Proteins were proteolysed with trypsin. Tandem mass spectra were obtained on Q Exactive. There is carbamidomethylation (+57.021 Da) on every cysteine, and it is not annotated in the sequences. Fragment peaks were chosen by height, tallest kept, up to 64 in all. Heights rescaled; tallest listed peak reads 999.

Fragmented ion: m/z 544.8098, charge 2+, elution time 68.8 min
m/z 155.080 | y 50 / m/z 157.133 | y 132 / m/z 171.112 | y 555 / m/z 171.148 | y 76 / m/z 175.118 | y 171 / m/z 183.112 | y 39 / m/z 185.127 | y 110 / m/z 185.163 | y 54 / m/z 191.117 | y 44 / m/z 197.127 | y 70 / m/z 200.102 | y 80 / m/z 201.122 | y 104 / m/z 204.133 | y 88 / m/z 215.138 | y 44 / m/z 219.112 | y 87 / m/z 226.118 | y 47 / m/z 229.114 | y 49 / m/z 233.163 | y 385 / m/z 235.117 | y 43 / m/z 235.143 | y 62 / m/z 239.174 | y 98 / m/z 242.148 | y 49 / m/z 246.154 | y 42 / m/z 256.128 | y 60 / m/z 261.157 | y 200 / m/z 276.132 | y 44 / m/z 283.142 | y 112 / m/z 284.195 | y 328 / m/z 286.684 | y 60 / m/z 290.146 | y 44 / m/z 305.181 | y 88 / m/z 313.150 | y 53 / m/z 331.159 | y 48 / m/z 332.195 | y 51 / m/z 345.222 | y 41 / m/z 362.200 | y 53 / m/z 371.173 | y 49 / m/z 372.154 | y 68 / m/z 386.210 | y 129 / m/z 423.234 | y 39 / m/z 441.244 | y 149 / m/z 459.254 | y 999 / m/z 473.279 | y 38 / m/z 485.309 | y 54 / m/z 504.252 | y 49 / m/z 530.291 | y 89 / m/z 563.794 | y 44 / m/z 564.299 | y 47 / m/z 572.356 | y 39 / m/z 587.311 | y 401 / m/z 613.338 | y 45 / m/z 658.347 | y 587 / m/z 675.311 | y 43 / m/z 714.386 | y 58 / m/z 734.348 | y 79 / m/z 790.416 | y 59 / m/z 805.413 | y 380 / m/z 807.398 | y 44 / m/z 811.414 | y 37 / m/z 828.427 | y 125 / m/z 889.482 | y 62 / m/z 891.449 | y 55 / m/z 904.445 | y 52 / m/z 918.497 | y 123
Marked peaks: 204.133: y2 +GK, 305.181: y3 +T, 362.200: y4 +G, 459.254: y5 +P, 530.291: y6 +A, 587.311: y7 +G, 658.347: y8 +A, 805.413: y9 +F, 918.497: y10 +L, 171.112: b2 +AV, 284.195: b3 +L, 441.244: y5-H2O, 155.080: PG internal, 191.117: FA-CO internal, 200.102: AGA internal, 219.112: FA internal, 226.118: GAP internal, 233.163: LF-CO internal, 256.128: PGT internal, 261.157: LF internal, 276.132: FAG internal, 313.150: PGTG internal, 332.195: LFA internal
Rank 1: AVLFAGAPGTGK
Estimated confidence: 99%
Formula: C50H81N13O14; Error: +2.3 ppm; Intensity explained: 65%; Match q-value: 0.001; Neutral mass: 1087.605 Da